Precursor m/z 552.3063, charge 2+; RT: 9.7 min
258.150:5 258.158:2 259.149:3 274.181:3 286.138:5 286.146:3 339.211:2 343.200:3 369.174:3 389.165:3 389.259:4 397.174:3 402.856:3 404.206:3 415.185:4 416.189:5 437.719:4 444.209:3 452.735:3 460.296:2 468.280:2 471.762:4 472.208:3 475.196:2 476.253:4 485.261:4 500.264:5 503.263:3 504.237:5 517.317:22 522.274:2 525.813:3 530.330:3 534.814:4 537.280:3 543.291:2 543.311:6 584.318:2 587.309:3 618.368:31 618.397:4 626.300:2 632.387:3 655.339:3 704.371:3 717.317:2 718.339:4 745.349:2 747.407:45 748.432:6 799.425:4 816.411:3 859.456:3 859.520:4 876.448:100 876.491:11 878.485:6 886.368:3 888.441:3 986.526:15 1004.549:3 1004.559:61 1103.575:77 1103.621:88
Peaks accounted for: {"389.26": "y3+", "460.30": "y4+", "517.32": "y5+", "618.37": "y6+", "747.41": "y7+", "876.45": "y8+", "1004.55": "y9+", "587.31": "b5+", "816.41": "b8+", "986.53": "y9-H2O+", "339.21": "b3-H2O+", "543.31": "precursor-H2O++", "1103.62": "precursor+", "343.20": "internal GATI"}
Suggested sequence: VKEETGATIR (0.99)
Molecular formula: C46H82N14O17; Calculated monoisotopic mass: 1102.5982 Da; Error: -0.2 ppm; Explained intensity: 52%; Measured neutral mass: 1102.598 Da

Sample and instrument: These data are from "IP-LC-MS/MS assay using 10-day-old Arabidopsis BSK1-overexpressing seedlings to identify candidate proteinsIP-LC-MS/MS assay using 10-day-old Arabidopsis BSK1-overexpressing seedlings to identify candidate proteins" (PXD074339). Species of origin: Arabidopsis thaliana. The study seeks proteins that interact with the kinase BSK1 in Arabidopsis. Recorded for this sample: material: seedlings; time: 10 days; extract: anti-GFP immunoprecipitation. Digest: trypsin. Instrument: timsTOF Pro (fragmentation by CID).